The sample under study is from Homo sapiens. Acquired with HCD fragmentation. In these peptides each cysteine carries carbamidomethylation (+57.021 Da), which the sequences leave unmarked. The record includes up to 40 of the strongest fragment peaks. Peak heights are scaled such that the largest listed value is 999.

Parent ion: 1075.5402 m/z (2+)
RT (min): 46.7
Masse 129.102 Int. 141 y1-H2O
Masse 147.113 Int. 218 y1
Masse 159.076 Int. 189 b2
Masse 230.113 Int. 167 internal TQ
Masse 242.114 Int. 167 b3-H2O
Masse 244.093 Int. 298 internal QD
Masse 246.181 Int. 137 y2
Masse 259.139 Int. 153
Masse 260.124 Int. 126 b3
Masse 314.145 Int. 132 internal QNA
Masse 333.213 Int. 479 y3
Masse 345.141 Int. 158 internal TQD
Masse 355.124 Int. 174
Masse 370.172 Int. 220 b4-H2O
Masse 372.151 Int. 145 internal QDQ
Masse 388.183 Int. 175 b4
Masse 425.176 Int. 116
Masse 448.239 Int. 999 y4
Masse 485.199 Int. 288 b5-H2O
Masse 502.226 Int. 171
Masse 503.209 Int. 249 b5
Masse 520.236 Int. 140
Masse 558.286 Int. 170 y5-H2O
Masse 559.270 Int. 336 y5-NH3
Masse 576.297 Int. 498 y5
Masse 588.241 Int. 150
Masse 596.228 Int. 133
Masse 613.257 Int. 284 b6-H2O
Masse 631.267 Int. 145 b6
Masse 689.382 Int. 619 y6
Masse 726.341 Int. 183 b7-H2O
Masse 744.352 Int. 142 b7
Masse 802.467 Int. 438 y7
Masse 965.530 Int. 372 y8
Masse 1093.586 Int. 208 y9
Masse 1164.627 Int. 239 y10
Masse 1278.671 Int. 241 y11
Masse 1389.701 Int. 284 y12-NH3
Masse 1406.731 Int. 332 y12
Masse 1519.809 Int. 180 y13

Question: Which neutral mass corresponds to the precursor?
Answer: 2149.066 Da. Working: subtract the proton mass 1.00728 from the m/z, then multiply by 2.

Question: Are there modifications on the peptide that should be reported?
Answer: Yes, the peptide is modified: deamidation on N16.

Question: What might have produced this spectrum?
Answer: TGTQDQIQNAQYLLQN(deam)SVK
Assignment confidence: confident

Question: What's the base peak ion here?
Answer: Peak at m/z 448.239, assigned y4: the last 4 residues (NSVK), charge 1+.

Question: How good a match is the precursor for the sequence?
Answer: Since the calculated m/z is 1075.5398, the error works out to +0.3 ppm.

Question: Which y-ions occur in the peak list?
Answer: y1, y2, y3, y4, y5, y6, y7, y8, y9, y10, y11, y12 and y13.

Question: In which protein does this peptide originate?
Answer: Heterogeneous nuclear ribonucleoprotein K (HNRNPK, P61978), residues 438 to 456.